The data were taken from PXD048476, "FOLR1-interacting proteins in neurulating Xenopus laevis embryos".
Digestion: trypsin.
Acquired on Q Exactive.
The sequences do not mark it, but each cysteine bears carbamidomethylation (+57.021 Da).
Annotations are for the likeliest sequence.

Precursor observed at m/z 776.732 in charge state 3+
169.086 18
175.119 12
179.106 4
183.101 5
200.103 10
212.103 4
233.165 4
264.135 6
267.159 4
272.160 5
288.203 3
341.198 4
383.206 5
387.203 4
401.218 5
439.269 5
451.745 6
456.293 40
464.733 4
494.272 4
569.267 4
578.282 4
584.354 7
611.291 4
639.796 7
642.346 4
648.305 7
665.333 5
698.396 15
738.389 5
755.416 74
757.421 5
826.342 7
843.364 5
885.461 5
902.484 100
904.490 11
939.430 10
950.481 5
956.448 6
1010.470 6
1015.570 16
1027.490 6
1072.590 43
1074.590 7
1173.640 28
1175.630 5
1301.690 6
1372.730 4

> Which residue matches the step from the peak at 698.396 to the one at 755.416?
The residue matching the gap of 57.020 is glycine (G), residue mass 57.021.

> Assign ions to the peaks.
175.119: y1, 288.203: y2, 456.293: y4, 584.354: y5, 698.396: y6, 755.416: y7, 902.484: y8, 451.745: y8²⁺, 1015.570: y9, 1072.590: y10, 1173.640: y11, 1301.690: y12, 1372.730: y13, 843.364: b6, 956.448: b7, 1027.490: b8, 578.282: b9²⁺, 439.269: y4-NH3, 738.389: y7-NH3, 885.461: y8-NH3, 642.346: y12-H2O²⁺, 826.342: b6-NH3, 939.430: b7-NH3, 1010.470: b8-NH3, 569.267: b9-H2O²⁺, 648.305: b11-H2O²⁺, 264.135: a2, 200.103: int AQ, 272.160: int TGI

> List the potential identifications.
QYKM(+15.99)EFIAQTGIFGNQPALR - firm

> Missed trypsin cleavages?
The peptide has 1, after K3.

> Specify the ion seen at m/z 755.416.
The m/z 755.416 peak is y7, meaning the last 7 residues (GNQPALR), charge 1+.

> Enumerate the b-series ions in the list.
b6, b7, b8 and b9.